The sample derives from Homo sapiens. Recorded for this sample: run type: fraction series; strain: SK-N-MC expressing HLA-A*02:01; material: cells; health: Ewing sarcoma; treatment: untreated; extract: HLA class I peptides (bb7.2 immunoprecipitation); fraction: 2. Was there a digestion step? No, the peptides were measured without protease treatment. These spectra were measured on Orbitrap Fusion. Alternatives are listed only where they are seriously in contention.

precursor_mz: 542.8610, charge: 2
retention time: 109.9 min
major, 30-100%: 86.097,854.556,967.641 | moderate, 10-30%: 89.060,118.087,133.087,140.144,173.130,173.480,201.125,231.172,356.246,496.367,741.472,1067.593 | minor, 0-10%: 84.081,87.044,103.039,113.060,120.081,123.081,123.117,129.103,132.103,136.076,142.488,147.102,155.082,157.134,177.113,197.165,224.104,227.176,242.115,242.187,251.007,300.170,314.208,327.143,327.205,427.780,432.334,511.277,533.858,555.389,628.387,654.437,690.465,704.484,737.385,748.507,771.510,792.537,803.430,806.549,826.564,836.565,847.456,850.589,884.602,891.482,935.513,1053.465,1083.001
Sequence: SLIKWILIV
Estimated probability: 99%
Molecular formula: C55H93N11O11 | Calculated monoisotopic mass: 1083.7056 Da | Precursor error: +1.7 ppm | Intensity explained: 59% | Backbone bonds with an ion: 6 of 8
Peak assignments:
84.081 imm K-NH3
86.097 imm L/I
118.087 y1
173.130 a2
201.125 b2
227.176 int(LI)
231.172 y2
242.187 int(IK)
300.170 int(WI)
314.208 b3
427.780 b7++
533.858 precursor-H2O++
628.387 b5
741.472 b6
826.564 a7
854.556 b7
884.602 y7
967.641 b8